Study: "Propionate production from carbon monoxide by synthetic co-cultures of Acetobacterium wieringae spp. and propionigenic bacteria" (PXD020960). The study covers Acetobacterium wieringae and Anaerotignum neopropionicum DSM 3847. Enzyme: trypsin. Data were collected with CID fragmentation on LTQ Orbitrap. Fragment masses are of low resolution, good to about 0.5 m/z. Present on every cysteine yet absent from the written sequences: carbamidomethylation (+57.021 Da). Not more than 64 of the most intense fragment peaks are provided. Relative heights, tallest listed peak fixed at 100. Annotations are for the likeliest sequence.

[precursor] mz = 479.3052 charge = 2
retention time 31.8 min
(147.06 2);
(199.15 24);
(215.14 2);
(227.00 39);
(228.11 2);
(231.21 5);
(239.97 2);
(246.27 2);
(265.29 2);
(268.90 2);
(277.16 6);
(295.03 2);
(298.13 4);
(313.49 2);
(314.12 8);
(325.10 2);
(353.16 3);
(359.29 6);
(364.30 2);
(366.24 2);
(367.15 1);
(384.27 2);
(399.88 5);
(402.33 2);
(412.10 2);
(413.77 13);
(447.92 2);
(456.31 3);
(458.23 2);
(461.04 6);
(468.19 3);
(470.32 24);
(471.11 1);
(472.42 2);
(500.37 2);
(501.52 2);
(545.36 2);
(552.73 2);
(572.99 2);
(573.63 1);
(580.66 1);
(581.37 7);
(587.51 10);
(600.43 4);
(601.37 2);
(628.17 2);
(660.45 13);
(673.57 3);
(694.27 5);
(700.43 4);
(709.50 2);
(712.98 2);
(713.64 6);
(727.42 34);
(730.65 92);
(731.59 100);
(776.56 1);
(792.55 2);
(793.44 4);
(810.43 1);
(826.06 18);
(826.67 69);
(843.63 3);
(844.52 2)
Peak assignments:
y2: 231.21
y6: 660.45
y7: 731.59
y7++: 366.24
b2: 227.00
b3: 298.13
b5: 500.37
b7: 727.42
b8: 826.67
a2: 199.15
a6: 600.43
b8++ or y8-H2O++: 413.77
precursor-H2O++: 470.32
ID: LLASDKVVL, probability 0.99
Chemical formula: C44H80N10O13
Intensity explained: 57%
Bonds covered: 5 of 8
Source protein: D-lactate dehydrogenase (ldhA, A0A136WBX3)
Location: 281-289
Precursor neutral mass: 956.596 Da
Specificity: one end was not made by the enzyme